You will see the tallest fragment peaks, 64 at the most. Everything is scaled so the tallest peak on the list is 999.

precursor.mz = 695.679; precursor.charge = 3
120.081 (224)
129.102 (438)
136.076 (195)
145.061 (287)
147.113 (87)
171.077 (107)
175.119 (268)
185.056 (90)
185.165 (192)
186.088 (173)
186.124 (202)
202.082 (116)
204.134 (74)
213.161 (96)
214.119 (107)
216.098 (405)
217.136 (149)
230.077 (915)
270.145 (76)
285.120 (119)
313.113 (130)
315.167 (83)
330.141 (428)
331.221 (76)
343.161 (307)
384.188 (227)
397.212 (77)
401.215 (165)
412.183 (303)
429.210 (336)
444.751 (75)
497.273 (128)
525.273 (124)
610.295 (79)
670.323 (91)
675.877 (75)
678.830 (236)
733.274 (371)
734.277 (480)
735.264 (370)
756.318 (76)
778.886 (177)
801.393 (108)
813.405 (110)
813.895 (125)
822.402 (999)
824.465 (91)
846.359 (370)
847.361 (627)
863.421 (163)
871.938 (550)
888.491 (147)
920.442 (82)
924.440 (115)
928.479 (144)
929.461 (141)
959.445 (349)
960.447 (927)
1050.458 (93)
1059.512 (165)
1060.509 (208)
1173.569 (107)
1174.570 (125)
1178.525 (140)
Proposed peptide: DNLVSSIHTDDSLEVERR, probability 99%
PTMs: none
Elemental formula: C85H141N27O34
Calculated mass: 2084.0134 Da
Share of listed intensity explained: 31%
Protein match: Zinc finger MYM-type protein 4 (ZMYM4, Q5VZL5)
Position in protein: 99-116
Protein's organism: Homo sapiens
Annotated peaks:
120.081 (224) <?>
129.102 (438) <?>
136.076 (195) <?>
145.061 (287) <?>
147.113 (87) <?>
171.077 (107) <?>
175.119 (268) <y1>
185.056 (90) <?>
185.165 (192) <?>
186.088 (173) <?>
186.124 (202) <?>
202.082 (116) <a2>
204.134 (74) <?>
213.161 (96) <?>
214.119 (107) <?>
216.098 (405) <?>
217.136 (149) <?>
230.077 (915) <b2>
270.145 (76) <?>
285.120 (119) <?>
313.113 (130) <?>
315.167 (83) <a3>
330.141 (428) <?>
331.221 (76) <y2>
343.161 (307) <b3>
384.188 (227) <?>
397.212 (77) <?>
401.215 (165) <?>
412.183 (303) <?>
429.210 (336) <?>
444.751 (75) <y7^2>
497.273 (128) <?>
525.273 (124) <?>
610.295 (79) <y10^2>
670.323 (91) <?>
675.877 (75) <?>
678.830 (236) <y11^2>
733.274 (371) <?>
734.277 (480) <?>
735.264 (370) <?>
756.318 (76) <?>
778.886 (177) <y13^2>
801.393 (108) <?>
813.405 (110) <y14-H2O^2>
813.895 (125) <y14-NH3^2>
822.402 (999) <y14^2>
824.465 (91) <?>
846.359 (370) <?>
847.361 (627) <?>
863.421 (163) <y15-NH3^2>
871.938 (550) <y15^2>
888.491 (147) <y7>
920.442 (82) <?>
924.440 (115) <?>
928.479 (144) <y16^2>
929.461 (141) <?>
959.445 (349) <?>
960.447 (927) <?>
1050.458 (93) <?>
1059.512 (165) <?>
1060.509 (208) <?>
1173.569 (107) <?>
1174.570 (125) <?>
1178.525 (140) <?>

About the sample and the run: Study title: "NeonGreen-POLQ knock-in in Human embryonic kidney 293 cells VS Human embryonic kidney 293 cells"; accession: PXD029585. The biological source of the sample is Homo sapiens. Recorded for this sample: strain: HEK-293T; material: nuclear extract; extract: mNeonGreen-Trap immunoprecipitation. The proteins underwent trypsin digestion. Acquired on Orbitrap Exploris 480 with HCD.